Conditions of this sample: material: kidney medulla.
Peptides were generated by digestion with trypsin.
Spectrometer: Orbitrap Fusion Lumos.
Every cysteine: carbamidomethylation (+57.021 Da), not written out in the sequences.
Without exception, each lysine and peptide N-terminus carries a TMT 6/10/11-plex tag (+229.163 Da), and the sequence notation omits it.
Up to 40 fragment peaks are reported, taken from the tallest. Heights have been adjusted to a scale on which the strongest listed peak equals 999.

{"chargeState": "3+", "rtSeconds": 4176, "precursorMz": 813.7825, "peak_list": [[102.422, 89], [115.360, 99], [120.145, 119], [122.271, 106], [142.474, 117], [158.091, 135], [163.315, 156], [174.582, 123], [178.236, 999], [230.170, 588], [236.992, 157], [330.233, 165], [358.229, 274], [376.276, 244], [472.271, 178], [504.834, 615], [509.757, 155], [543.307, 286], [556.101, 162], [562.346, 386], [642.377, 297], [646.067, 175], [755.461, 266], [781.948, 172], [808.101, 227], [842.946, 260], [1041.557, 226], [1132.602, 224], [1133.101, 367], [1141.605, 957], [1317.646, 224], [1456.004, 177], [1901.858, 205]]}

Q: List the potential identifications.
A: QNAVLSEETDDFKQK (confidence 0.99)

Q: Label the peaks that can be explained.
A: whole tag at 230.170, a1 at 330.233, b1 at 358.229, y1 at 376.276, b2 at 472.271, y4^2 at 504.834, b3 at 543.307, y5^2 at 562.346, b4 at 642.377, b5 at 755.461, precursor-17^3 at 808.101, y10^2 at 842.946, y14^2 at 1041.557

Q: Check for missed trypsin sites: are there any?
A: Missed after K13; count 1.

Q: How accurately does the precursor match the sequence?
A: By calculation the m/z is 813.7827, which means an error of -0.2 ppm.